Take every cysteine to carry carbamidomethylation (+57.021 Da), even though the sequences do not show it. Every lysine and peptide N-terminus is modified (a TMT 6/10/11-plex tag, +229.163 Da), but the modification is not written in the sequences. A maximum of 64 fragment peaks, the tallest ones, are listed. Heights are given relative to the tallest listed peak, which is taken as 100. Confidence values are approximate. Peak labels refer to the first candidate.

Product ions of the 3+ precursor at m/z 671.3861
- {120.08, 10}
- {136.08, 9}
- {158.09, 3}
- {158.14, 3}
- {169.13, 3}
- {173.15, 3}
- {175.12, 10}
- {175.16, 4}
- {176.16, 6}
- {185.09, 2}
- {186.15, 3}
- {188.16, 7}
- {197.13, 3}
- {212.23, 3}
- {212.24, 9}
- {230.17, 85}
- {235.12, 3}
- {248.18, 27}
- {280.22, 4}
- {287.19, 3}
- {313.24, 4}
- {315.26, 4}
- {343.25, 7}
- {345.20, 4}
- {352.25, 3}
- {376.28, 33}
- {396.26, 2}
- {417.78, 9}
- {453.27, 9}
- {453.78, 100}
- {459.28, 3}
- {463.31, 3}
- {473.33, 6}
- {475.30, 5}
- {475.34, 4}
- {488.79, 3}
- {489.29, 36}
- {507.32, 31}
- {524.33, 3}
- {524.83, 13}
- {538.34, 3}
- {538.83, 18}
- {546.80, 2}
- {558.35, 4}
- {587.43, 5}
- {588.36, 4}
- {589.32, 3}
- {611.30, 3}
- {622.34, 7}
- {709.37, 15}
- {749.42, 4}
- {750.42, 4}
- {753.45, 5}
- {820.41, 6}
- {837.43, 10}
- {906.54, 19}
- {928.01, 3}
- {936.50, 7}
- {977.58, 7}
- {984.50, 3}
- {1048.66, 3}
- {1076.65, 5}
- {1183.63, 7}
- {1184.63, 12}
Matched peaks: 376.28: y1 +K, 507.32: y2 +M, 622.34: y3 +D, 709.37: y4 +S, 837.43: y5 +Q, 936.50: y6 +V, 587.43: b1 +K, 396.26: b3++ +FG, 906.54: b4 +D, 453.78: b4++, 977.58: b5 +A, 489.29: b5++, 1076.65: b6 +V, 538.83: b6++, 588.36: b7++ +V, 820.41: y5-NH3, 1048.66: a6, 120.08: immonium F, 230.17: tag ion
ID: KFGDAVVQSDMK
Probability correct: 0.99
Chemical formula: C81[13C]12H153N18[15N]3O25S; Precursor mass error: -0.8 ppm; Explained intensity: 63%; Bond coverage: 10 of 11; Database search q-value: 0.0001; Precursor neutral mass: 2011.136 Da

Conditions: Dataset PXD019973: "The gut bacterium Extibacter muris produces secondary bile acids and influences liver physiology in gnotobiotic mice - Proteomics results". Taxonomy: Mus musculus. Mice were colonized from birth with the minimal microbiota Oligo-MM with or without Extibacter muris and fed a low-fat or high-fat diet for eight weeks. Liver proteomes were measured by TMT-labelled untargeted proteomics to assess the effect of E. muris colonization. Sample details: material: liver. Enzyme: trypsin. Acquisition instrument: Q Exactive HF.